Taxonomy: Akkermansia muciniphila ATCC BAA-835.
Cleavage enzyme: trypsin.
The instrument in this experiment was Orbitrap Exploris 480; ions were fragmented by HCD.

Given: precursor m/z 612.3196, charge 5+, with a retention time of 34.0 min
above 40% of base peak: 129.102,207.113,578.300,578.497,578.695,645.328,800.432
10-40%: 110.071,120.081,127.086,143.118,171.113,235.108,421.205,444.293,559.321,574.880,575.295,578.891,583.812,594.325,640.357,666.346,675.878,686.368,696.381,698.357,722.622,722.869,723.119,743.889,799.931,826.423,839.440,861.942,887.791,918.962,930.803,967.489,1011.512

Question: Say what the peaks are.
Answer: 444.293 y4, 559.321 y5, 696.381 y6, 583.812 y10 2+, 640.357 y11 2+, 675.878 y12 2+, 826.423 y15 2+, 861.942 y16 2+, 918.962 y17 2+, 967.489 y18 2+, 645.328 y18 3+, 887.791 y24 3+, 930.803 y25 3+, 578.300 y26 5+, 171.113 b2, 1011.512 b9, 143.118 a2, 110.071 imm(H), 578.497 y26 5+ iso1, 578.695 y26 5+ iso2, 578.891 y26 5+ iso3

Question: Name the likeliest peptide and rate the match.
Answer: {"LGPEEITRDIPNAGDEALKNLDHDGVIR": "99%"}